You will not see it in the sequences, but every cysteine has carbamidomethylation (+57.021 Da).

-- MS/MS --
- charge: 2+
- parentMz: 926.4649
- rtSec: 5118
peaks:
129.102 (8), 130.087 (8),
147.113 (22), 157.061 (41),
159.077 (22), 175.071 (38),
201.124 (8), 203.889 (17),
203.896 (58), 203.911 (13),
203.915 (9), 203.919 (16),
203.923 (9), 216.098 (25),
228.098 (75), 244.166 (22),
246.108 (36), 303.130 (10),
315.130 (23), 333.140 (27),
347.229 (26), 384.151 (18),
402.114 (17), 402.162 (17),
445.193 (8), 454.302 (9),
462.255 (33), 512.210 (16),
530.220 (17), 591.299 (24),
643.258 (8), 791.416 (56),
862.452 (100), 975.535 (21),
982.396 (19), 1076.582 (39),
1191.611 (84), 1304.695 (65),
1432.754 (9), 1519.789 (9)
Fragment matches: y1-H2O = 129.10 | y1-NH3 = 130.09 | y1 = 147.11 | b2-H2O = 157.06 | int. SA = 159.08 | b2 = 175.07 | int. SL = 201.12 | int. SQ = 216.10 | b3-H2O = 228.10 | b3 = 246.11 | int. SSQ = 303.13 | b4-H2O = 315.13 | b4 = 333.14 | y3 = 347.23 | b5-H2O = 402.16 | int. SLED = 445.19 | y4 = 462.26 | b6-H2O = 530.22 | y5 = 591.30 | y7 = 791.42 | y8 = 862.45 | y9 = 975.54 | y10 = 1076.58 | y11 = 1191.61 | y12 = 1304.70 | y13 = 1432.75 | y14 = 1519.79
Peptide: SSASSQLDTIASLEDSLK, almost certain, 99%
Modified residues: none; Elemental formula: C76H130N20O33; Monoisotopic mass: 1850.9109 Da; Mass error: +2.3 ppm; Intensity explained: 79%; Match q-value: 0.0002

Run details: For digestion, trypsin was used. For these measurements the instrument was Q Exactive.